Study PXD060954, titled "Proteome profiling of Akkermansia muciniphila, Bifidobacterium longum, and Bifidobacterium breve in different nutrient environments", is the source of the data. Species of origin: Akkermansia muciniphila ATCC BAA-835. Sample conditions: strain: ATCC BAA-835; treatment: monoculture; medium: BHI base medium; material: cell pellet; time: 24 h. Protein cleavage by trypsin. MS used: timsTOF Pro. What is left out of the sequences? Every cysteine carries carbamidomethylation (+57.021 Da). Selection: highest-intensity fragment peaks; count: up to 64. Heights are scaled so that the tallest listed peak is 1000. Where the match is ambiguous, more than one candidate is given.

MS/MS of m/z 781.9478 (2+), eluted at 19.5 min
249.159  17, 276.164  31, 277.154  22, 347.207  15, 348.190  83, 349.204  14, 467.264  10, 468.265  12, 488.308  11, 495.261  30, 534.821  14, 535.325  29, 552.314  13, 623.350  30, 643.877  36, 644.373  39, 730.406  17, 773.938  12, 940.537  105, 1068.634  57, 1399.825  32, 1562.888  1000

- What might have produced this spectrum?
  YLAFKPIQNVLEK (99%)

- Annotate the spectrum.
  488.308 [y4]; 730.406 [y6]; 940.537 [y8]; 1068.634 [y9]; 534.821 [y9^2]; 643.877 [y11^2]; 1399.825 [y12]; 277.154 [b2]; 348.190 [b3]; 495.261 [b4]; 623.350 [b5]; 644.373 [b11^2]; 249.159 [a2]; 467.264 [a4]; 1562.888 [precursor]; 347.207 [internal-AFK]; 552.314 [internal-PIQNV]

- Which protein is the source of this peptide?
  ATP synthase subunit b (atpF, B2UNX8), residues 40 to 52.